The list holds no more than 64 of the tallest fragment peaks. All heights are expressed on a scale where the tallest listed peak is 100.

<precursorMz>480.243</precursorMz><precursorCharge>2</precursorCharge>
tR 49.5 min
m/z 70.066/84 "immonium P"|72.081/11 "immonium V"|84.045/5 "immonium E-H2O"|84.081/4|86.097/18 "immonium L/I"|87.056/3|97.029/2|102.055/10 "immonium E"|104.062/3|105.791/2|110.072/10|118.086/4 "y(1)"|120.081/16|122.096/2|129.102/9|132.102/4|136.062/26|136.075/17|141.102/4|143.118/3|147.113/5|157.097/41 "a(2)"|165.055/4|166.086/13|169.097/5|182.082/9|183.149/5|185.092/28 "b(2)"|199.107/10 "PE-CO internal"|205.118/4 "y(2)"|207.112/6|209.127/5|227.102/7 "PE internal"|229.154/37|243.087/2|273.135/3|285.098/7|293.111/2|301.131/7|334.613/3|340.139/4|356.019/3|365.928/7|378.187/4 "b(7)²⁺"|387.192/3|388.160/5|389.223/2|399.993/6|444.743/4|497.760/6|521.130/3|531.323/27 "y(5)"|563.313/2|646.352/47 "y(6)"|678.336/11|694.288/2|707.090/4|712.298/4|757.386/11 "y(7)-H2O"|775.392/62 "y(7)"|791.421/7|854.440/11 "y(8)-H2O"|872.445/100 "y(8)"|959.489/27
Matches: {"SPEDGRLSV": "very high, 99%"}
Mods: none
Elemental formula: C39H66N12O16
Theoretical neutral mass: 958.4720 Da
Intensity explained: 60%
Cleavages seen: 6 of 8
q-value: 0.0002
Protein match: Ubiquitin-protein ligase E3C (UBE3C, Q15386)
Residues: 380-388
Taxon: Homo sapiens

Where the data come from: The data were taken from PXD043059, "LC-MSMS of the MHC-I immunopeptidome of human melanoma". The sample is from Homo sapiens. Protease digestion: not performed. Spectra were acquired on orbitrap.